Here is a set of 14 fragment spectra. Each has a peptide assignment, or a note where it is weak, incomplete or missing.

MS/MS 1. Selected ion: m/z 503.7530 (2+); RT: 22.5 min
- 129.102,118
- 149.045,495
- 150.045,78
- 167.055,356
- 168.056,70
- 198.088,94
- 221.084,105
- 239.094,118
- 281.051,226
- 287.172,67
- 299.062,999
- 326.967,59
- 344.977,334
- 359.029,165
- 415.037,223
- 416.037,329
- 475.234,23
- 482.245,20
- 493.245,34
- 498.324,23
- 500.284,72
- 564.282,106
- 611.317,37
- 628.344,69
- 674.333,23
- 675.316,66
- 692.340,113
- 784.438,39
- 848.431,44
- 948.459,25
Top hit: ASGVQAQM(ox)AK
P(correct): 0.90
Residues the ladder does not order: A1-S2, G3-V4, Q7-K10
Peak identities: y1-H2O 129.102, b3-H2O 198.088, y4-H2O 475.234, y4 493.245, y5-CH4SO 500.284, y5 564.282, y6-CH4SO 628.344, y6-NH3 675.316, y6 692.340, y8 848.431

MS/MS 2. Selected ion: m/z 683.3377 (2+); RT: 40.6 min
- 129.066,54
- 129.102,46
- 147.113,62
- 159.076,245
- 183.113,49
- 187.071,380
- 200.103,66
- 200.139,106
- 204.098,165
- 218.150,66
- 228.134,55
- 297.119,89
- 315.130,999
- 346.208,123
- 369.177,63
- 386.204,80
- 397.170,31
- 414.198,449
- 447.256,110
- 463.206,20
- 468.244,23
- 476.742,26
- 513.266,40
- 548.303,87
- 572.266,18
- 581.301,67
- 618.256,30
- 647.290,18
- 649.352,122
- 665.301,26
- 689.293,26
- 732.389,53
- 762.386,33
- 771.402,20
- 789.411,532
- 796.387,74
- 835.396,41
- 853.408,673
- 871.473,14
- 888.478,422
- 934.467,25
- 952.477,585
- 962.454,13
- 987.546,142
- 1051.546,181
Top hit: DAQVVGM(ox)TTTGAAK
P(correct): 0.99
Residues the ladder does not order: D1-A2, G11-A12
Peak identities: internal-GA 129.066, y1-H2O 129.102, y1 147.113, a2 159.076, b2 187.071, internal-AQ 200.103, y2-H2O 200.139, y2 218.150, internal-QV 228.134, b3-H2O 297.119, b3 315.130, y4 346.208, a4 386.204, b4-NH3 397.170, b4 414.198, y5 447.256, y10++ 476.742, b5 513.266, y6 548.303, y12-H2O++ 581.301, y7 649.352, y8-CH4SO 732.389, y9-CH4SO 789.411, y8 796.387, y9-H2O 835.396, y9 853.408, y10-CH4SO 888.478, y10-H2O 934.467, y10 952.477, y11-CH4SO 987.546, y11 1051.546

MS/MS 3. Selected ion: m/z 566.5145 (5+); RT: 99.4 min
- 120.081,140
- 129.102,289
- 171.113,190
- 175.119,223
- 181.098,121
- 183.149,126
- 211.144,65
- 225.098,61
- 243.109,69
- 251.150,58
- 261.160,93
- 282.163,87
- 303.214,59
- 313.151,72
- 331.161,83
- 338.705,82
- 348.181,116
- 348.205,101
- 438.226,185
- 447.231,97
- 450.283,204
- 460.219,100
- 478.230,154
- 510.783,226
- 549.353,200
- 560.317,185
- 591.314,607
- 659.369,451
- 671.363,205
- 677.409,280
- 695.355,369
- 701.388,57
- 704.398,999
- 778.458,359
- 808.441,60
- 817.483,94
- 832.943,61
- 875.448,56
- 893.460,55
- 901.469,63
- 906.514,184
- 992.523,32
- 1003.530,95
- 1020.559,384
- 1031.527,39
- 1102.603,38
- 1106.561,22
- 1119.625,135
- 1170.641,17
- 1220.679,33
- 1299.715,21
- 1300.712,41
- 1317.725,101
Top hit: SDKFLIIPLHSLM(ox)PTVNQTQVFKR
P(correct): 0.99
Residues the ladder does not order: S1-K3, P8-L9, S11-M13
Peak identities: imm. F 120.081, y1 175.119, internal-IP-CO 183.149, internal-IP 211.144, internal-HS 225.098, internal-NQ 243.109, internal-LH 251.150, internal-FL 261.160, y2 303.214, b3-H2O 313.151, b3 331.161, internal-PLH 348.205, y3 450.283, b4-H2O 460.219, b4 478.230, y8++ 510.783, y4 549.353, y9++ 560.317, b5 591.314, y11++ 659.369, y17+++ 671.363, y5 677.409, internal-PLHSLM(ox) 695.355, b6 704.398, y6 778.458, b7 817.483, y14++ 832.943, y15++ 901.469, y7 906.514, y8-NH3 1003.530, y8 1020.559, y9-NH3 1102.603, y9 1119.625, y10 1220.679, y11-H2O 1299.715, y11-NH3 1300.712, y11 1317.725

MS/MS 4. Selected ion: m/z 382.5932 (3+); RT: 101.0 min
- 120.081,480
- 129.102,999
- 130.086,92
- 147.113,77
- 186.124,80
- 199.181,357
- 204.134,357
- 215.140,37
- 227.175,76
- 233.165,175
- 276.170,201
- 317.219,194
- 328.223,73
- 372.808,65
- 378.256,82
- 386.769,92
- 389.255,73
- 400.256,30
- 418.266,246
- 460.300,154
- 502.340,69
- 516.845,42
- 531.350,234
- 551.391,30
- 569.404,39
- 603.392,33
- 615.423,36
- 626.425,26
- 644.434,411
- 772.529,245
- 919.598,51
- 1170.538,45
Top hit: LIKFLALISK
P(correct): 0.70
Competing matches: LIFKLALISK 0.20; LIKFLLAISK 0.10
Peak identities under the best match: imm. F 120.081, y1-H2O 129.102, y1-NH3 130.086, y1 147.113, a2 199.181, b2 227.175, internal-KF 276.170, internal-IKF 389.255, y8++ 460.300, b4 502.340, y9++ 516.845, y5 531.350, b5 615.423, y6-H2O 626.425, y6 644.434, y8 919.598

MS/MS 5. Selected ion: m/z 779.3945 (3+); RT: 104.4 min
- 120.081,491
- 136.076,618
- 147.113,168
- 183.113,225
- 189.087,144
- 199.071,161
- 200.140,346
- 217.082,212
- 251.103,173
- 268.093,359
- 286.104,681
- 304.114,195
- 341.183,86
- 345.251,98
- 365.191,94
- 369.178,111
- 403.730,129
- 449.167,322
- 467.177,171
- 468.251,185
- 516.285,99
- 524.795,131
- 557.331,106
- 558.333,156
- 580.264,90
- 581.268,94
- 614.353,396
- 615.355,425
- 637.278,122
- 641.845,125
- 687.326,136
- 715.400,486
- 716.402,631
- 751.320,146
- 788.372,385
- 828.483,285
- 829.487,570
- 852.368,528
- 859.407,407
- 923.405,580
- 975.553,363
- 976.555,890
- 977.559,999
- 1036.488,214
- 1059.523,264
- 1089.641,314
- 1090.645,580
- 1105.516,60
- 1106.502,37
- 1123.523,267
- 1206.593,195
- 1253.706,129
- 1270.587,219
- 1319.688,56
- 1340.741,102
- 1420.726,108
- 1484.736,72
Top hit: QVEGKNPVTIFSLATNEM(ox)WR
P(correct): 0.90
Residues the ladder does not order: Q1-I10, E17-R20
Peak identities: imm. F 120.081, a2 200.140, b9-H2O++ 468.251, b10-H2O++ 524.795, internal-PVTIF 558.333, y4 637.278, b12-H2O++ 641.845, y5-CH4SO 687.326, y5 751.320, y6-CH4SO 788.372, y6 852.368, y7-CH4SO 859.407, y7 923.405, y8 1036.488, y9-CH4SO 1059.523, y9-H2O 1105.516, y9-NH3 1106.502, y9 1123.523, y10-CH4SO 1206.593, y10 1270.587, y12-CH4SO 1420.726

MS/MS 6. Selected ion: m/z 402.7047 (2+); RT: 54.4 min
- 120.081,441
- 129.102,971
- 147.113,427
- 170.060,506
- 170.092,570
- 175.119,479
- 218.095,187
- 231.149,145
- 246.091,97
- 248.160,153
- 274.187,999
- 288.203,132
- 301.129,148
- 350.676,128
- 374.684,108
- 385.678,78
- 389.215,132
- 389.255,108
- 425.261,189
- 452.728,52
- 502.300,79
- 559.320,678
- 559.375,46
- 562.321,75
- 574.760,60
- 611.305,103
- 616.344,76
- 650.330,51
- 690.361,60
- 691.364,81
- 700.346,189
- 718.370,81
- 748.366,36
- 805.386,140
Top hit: NMGIDVR
P(correct): 0.99
Residues the ladder does not order: none
Peak identities: y1 175.119, a2 218.095, b2 246.091, y2 274.187, y3 389.215, y4 502.300, y5 559.320, y6 690.361

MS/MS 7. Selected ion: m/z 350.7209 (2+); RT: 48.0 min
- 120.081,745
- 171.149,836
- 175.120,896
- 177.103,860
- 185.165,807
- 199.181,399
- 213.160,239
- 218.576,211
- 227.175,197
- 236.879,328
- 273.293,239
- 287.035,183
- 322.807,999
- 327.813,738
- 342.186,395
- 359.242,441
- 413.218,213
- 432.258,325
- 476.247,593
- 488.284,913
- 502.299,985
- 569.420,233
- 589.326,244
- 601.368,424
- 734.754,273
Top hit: VLQAAAK
P(correct): 0.35
Competing matches: something unlisted 0.65
Peak identities: a2 185.165, b2 213.160, y5 488.284, y6 601.368

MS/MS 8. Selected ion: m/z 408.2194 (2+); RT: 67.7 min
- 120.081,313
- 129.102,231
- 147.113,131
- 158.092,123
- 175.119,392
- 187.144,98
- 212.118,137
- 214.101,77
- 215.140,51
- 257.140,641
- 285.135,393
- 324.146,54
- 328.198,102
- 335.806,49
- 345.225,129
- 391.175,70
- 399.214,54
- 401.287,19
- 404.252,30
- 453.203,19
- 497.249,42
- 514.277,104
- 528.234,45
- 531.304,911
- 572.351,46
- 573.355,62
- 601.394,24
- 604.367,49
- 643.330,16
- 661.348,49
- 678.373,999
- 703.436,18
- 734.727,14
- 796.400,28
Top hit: no reliable match

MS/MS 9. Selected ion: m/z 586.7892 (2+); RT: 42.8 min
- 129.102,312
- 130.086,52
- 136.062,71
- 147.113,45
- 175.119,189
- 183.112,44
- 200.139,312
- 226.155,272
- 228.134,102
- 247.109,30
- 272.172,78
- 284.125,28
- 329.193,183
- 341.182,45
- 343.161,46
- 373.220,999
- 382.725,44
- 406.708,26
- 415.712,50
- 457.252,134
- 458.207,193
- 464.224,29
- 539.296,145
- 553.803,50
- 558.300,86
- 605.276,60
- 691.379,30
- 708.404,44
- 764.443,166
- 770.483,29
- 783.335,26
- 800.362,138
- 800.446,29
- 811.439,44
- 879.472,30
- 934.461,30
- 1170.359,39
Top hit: unknown

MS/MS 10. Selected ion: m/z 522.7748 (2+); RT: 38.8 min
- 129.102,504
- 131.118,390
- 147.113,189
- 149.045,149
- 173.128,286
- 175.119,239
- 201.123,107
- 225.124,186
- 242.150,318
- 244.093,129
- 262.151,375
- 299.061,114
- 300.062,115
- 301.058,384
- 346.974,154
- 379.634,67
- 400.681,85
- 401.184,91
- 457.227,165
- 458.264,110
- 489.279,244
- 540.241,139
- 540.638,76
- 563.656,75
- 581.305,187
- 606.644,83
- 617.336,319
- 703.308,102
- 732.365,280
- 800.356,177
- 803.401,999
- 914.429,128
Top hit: no peptide assigned

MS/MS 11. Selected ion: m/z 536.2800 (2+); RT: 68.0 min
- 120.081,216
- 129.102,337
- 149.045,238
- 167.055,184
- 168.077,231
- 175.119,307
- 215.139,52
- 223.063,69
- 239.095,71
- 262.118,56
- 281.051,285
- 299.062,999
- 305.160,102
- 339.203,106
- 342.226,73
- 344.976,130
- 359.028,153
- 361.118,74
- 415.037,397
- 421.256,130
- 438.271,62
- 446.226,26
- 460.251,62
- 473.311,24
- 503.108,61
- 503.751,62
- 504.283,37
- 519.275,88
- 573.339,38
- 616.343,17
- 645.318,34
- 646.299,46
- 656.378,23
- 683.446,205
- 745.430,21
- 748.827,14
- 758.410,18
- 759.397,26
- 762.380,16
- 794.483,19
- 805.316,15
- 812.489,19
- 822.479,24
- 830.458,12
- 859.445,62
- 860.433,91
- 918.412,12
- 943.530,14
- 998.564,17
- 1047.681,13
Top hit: no peptide assigned

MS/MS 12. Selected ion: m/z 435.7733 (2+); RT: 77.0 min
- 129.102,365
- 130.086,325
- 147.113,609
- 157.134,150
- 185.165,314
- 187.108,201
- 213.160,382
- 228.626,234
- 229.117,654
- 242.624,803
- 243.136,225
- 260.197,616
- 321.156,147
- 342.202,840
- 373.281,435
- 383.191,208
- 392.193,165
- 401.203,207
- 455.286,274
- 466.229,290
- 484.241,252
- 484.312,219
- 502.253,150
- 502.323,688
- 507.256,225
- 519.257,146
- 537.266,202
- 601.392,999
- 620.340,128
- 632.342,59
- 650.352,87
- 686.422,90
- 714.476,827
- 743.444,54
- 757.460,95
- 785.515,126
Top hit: no reliable match

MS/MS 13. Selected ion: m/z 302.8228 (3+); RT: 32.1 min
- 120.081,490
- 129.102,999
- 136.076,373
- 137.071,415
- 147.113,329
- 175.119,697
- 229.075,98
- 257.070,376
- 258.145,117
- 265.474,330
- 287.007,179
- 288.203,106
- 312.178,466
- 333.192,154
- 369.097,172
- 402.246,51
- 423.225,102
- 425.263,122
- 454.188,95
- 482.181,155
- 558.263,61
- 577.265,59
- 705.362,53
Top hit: unknown

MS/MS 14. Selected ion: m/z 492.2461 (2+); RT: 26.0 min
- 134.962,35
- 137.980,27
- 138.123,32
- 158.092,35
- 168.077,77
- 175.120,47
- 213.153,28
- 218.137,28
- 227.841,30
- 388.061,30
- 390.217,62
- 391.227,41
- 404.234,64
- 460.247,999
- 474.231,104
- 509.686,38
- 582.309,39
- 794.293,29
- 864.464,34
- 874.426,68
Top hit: none found

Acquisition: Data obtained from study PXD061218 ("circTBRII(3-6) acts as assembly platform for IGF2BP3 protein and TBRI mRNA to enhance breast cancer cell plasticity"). The biological material was derived from Homo sapiens. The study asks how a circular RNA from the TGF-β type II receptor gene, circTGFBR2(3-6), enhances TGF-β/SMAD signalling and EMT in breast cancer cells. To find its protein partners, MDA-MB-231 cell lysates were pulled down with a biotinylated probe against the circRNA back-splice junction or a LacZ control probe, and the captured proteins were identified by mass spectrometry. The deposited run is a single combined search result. The peptides result from digestion with trypsin. Instrument: Orbitrap Exploris 480; fragmentation: HCD.